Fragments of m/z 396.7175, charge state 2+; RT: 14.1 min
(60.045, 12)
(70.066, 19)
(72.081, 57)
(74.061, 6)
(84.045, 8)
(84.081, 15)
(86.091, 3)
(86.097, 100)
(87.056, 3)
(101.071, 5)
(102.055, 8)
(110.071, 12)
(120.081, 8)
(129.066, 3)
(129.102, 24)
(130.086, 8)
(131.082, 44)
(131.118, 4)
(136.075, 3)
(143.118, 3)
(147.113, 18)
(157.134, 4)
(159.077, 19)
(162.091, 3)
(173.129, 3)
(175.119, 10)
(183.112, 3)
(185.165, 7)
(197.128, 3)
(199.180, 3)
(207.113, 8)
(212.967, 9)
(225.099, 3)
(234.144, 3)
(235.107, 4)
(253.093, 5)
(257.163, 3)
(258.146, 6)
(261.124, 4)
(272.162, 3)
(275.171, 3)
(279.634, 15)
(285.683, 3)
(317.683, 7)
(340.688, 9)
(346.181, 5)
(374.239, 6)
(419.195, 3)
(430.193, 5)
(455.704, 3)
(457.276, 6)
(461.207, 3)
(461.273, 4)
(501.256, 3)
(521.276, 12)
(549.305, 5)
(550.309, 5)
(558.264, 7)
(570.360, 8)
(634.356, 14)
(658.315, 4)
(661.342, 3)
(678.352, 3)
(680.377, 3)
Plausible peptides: {"SAIM(ox)VQK": "99%"}
Mods: oxidation on M4
Chemical formula: C33H61N9O11S
Monoisotopic mass: 791.4211 Da
Precursor mass error: -0.9 ppm
Bond coverage: 5 of 6
Source protein: Peroxisomal acyl-coenzyme A oxidase 1 (ACOX1, Q3SZP5)
Location: 67-73
Species: Bos taurus
Precursor neutral mass: 791.420 Da
Fragment matches: 60.045 = a1, 72.081 = imm V, 84.045 = imm Q-NH3, 84.081 = imm K-NH3, 86.097 = imm L/I, 101.071 = imm Q, 129.102 = y1-H2O, 130.086 = y1-NH3, 131.082 = a2, 147.113 = y1, 159.077 = b2, 257.163 = y2-H2O, 258.146 = y2-NH3, 261.124 = int(IM(ox)), 272.162 = b3, 275.171 = y2, 285.683 = y5-CH4SO++, 317.683 = y5++, 374.239 = y3, 419.195 = b4, 457.276 = y4-CH4SO, 521.276 = y4, 570.360 = y5-CH4SO, 634.356 = y5

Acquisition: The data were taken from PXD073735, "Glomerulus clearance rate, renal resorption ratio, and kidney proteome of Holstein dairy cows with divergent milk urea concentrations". Species sampled: Bos taurus. The sample: strain: German Holstein; material: kidney cortex and medulla; medium: total mixed ration, 15% crude protein. The protein sample was treated with trypsin for digestion. Note that the instrument was Q Exactive HF.